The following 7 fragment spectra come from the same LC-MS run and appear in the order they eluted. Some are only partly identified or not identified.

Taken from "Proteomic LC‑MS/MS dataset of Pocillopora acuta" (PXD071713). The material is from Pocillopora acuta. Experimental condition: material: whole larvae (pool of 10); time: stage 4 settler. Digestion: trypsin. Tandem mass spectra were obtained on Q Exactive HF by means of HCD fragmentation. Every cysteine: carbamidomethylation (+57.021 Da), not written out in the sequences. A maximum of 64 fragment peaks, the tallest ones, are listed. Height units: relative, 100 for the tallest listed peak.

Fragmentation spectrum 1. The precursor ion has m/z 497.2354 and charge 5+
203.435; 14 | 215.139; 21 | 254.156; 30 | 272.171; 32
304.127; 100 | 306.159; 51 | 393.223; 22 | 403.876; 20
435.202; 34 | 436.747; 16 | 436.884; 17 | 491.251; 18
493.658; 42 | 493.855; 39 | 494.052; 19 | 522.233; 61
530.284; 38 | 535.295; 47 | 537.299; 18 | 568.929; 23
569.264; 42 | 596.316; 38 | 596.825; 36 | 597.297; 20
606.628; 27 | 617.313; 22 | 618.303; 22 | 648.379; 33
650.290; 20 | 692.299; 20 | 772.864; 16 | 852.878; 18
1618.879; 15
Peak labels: no assignments
Peptide call: none found

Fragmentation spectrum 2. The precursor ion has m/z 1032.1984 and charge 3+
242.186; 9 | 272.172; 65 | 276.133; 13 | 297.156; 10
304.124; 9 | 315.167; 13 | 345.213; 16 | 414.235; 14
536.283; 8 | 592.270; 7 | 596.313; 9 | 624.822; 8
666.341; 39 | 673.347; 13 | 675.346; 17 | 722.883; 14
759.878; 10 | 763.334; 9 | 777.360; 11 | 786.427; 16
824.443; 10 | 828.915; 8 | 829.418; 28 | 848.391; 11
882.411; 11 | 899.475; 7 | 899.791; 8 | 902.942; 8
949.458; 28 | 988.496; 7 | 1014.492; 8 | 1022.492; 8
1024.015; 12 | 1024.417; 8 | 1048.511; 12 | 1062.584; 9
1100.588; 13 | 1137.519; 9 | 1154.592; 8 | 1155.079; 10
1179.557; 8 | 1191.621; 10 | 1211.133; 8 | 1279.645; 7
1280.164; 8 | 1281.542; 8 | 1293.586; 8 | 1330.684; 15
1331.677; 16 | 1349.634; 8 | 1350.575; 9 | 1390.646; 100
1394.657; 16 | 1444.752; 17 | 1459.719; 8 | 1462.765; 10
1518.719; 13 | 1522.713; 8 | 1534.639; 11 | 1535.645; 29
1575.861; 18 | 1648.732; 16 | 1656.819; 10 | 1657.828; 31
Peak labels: 345.213 = y3, 592.270 = y5, 777.360 = y7, 848.391 = y8, 949.458 = y9, 1048.511 = y10, 1179.557 = y11, 1293.586 = y12, 1390.646 = y13, 1518.719 = y14, 759.878 = y14++, 1154.592 = y21++, 1211.133 = y22++, 1279.645 = y23++, 536.283 = b5, 673.347 = b6, 786.427 = b7, 1062.584 = b9, 1191.621 = b10, 596.313 = b10++, 624.822 = b11++, 675.346 = b12++, 1462.765 = b13, 1575.861 = b14, 1331.677 = b12-H2O, 666.341 = b12-H2O++, 1444.752 = b13-H2O, 722.883 = b13-H2O++, 242.186 = internal LK
Peptide call: ALVDHHIYLEGTLLKPNMVTAGQSCPTK as its M+1 isotope
Match probability: 0.99
Runners-up: none in contention
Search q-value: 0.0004 | Order not fixed by the main ion series: A1-H5, Y8-L9, G22-Q23, S24-C25, P26-K28

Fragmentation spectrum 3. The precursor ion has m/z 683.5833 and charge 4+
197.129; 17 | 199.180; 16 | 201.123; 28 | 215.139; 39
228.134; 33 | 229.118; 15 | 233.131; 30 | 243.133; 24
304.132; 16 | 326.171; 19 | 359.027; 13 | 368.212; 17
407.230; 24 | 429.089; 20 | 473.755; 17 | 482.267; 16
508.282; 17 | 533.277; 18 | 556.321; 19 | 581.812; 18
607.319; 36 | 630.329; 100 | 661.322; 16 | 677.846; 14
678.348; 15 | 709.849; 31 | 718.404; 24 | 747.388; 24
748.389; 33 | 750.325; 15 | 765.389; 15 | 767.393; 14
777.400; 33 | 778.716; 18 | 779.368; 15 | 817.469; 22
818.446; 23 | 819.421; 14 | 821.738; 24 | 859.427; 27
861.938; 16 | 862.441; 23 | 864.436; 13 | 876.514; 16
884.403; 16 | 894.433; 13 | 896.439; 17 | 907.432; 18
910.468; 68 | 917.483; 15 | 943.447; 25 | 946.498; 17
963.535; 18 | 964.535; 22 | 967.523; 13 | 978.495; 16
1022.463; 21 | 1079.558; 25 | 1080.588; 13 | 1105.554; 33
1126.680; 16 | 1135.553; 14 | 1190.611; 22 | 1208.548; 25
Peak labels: 407.230 = y3, 907.432 = y7, 1022.463 = y8, 1208.548 = y9, 884.403 = y14++, 368.212 = b6++, 963.535 = b8, 482.267 = b8++, 946.498 = b8-NH3, 473.755 = b8-NH3++, 964.535 = b8 M+1
Peptide call: KEILHNIDPIDAYWDSHFEPYK as its M+1 isotope
Match probability: 0.85
Runners-up: anything else - 0.15
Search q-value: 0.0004 | Order not fixed by the main ion series: K1-N6, I7-D8, P9-Y13, S16-E19, P20-K22

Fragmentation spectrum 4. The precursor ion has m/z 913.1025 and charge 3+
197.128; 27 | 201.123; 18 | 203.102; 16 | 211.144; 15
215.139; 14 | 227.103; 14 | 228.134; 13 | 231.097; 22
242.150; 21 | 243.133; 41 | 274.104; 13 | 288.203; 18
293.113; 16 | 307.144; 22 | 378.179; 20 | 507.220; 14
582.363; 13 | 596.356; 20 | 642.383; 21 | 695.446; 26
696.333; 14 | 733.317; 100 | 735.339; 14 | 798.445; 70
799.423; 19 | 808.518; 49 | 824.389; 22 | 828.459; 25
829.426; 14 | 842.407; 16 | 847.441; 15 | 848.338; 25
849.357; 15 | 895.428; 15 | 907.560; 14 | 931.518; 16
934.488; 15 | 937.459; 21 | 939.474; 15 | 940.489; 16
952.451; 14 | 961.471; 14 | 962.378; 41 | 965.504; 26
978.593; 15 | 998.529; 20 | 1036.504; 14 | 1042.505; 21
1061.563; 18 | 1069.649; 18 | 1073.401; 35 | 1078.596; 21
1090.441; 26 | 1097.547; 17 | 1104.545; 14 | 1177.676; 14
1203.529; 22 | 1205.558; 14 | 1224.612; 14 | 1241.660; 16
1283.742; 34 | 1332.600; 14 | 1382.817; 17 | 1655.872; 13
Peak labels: 307.144 = y2, 378.179 = y3, 507.220 = y4, 733.317 = y6, 848.338 = y7, 962.378 = y8, 1090.441 = y9, 1203.529 = y10, 1332.600 = y11, 582.363 = b6, 931.518 = b9, 1078.596 = b10, 1241.660 = b11, 1073.401 = y9-NH3, 1061.563 = b10-NH3, 1224.612 = b11-NH3, 242.150 = internal GLA
Peptide call: LGLALNYSVFYYEIQNDPEEACK as its M+1 isotope
Match probability: 0.99
Runners-up: none in contention
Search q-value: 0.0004 | Order not fixed by the main ion series: L1-N6, Y7-V9, P18-E19, C22-K23

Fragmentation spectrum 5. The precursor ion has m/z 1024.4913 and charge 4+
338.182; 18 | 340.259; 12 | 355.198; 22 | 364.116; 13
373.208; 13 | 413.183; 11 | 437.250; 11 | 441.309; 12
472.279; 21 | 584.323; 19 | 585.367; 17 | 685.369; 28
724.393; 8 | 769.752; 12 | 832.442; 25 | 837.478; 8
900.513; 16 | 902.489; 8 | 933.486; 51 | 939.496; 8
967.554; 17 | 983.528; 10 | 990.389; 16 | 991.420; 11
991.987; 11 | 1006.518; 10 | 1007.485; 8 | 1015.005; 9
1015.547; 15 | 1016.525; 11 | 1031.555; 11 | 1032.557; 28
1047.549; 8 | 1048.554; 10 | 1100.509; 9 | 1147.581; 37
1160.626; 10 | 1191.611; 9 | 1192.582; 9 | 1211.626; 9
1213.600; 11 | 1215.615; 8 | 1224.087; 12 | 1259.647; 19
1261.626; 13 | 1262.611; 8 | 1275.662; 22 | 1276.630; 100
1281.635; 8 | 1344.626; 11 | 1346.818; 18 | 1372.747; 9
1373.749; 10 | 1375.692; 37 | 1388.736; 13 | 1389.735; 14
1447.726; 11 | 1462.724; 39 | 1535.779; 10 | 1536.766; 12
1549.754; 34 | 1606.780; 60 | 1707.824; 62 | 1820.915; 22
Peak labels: 724.393 = y6, 837.478 = y7, 983.528 = y17++, 1191.611 = y21++, 991.987 = y36++++, 1344.626 = b13, 1147.581 = y20-NH3++
Peptide call: KEEDIGAGDQGLMFGYATDETEELM(+15.99)PLTVVLAHNLNR as its M+2 isotope
Match probability: 0.60
Runners-up: anything else - 0.40

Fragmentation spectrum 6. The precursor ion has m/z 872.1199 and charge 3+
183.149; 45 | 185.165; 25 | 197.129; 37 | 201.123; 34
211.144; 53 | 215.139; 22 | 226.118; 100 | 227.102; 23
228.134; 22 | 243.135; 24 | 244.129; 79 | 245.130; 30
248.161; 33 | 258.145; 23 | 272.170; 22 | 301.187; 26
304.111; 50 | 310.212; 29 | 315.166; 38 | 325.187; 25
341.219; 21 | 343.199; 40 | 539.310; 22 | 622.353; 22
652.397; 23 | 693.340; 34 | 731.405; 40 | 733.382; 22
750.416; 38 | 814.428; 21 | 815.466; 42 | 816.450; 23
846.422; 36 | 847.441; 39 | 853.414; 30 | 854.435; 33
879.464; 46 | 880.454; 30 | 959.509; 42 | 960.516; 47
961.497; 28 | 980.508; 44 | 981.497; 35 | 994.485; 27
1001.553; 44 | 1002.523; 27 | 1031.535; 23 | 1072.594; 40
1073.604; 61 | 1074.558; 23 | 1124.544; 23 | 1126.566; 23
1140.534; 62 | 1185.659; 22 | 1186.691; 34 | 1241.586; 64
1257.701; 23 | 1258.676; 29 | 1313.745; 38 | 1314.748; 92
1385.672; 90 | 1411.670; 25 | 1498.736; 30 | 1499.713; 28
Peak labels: 248.161 = y2, 622.353 = y5, 750.416 = y6, 879.464 = y7, 980.508 = y8, 1140.534 = y9, 1241.586 = y10, 1411.670 = y12, 1498.736 = y13, 244.129 = b2, 343.199 = b3, 539.310 = b5, 652.397 = b6, 815.466 = b7, 1001.553 = b8, 1258.676 = b11, 1126.566 = b19++, 733.382 = y6-NH3, 226.118 = b2-H2O, 227.102 = b2-NH3, 325.187 = b3-H2O, 258.145 = internal LSG, 310.212 = internal PVL
Peptide call: DKVPVLYWLSGLTCTEQNFITK as its M+2 isotope
Match probability: 0.99
Runners-up: none in contention
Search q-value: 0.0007 | Order not fixed by the main ion series: D1-K2, P4-V5, N18-F19, T21-K22

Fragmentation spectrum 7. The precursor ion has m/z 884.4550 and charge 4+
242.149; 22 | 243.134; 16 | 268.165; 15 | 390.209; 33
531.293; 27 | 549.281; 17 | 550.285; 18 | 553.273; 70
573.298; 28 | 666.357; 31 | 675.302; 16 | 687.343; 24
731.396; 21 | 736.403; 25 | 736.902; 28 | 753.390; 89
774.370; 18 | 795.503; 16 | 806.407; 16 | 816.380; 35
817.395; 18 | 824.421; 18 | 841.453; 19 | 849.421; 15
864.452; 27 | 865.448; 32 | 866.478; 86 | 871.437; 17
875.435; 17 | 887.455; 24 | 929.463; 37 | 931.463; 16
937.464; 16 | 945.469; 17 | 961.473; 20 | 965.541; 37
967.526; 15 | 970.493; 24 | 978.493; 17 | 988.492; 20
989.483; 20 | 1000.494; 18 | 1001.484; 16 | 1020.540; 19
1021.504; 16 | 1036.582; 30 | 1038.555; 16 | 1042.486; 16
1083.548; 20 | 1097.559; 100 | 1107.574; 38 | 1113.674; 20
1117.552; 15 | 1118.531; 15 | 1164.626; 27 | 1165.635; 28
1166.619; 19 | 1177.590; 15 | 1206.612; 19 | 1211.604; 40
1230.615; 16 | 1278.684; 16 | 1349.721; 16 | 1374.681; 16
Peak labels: 573.298 = y5, 687.343 = y6, 816.380 = y7, 929.463 = y8, 1000.494 = y9, 1097.559 = y10, 549.281 = y10++, 1211.604 = y11, 806.407 = y15++, 675.302 = b6, 774.370 = b7, 887.455 = b8, 988.492 = b9, 1230.615 = b11, 970.493 = b9-H2O, 268.165 = internal PGL
Peptide call: VLEEGM(+15.99)VLTIEPGLYFIDATLNPALENPETAR as its M+3 isotope
Match probability: 0.90
Runners-up: none in contention
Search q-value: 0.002 | Order not fixed by the main ion series: V1-M6, I10-E11, P12-I17, D18-L21, P28-R32